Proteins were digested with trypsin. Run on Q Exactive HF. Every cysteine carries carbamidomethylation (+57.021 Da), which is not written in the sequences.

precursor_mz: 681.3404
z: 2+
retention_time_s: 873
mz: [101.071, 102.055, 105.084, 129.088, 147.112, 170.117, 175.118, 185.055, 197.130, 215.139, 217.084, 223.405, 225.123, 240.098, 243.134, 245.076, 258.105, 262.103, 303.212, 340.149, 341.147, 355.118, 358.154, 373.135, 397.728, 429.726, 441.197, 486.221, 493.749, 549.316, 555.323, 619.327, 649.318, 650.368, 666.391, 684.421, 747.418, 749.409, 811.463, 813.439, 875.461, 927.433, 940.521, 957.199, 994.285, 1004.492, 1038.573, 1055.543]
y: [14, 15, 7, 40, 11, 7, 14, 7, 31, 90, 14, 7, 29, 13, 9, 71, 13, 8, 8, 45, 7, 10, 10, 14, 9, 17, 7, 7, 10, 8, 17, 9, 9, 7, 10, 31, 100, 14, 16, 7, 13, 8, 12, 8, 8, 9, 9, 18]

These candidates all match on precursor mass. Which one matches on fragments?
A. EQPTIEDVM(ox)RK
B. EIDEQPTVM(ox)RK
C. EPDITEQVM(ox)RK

Which one? B, EIDEQPTVM(ox)RK.

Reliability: 99%
Identified fragments:
mz,ion
747.42,y6
215.14,a2
245.08,internal-DE
340.15,b3-18
225.12,b2-18
1055.54,y9-64
429.73,y7-17^2+
102.06,a1
101.07,imm Q
373.14,internal-DEQ
240.10,internal-EQ-18
258.11,internal-EQ
875.46,y7
940.52,y8-64
147.11,y1
493.75,y8-18^2+
243.13,b2
549.32,y4
303.21,y2
486.22,internal-IDEQ
650.37,y5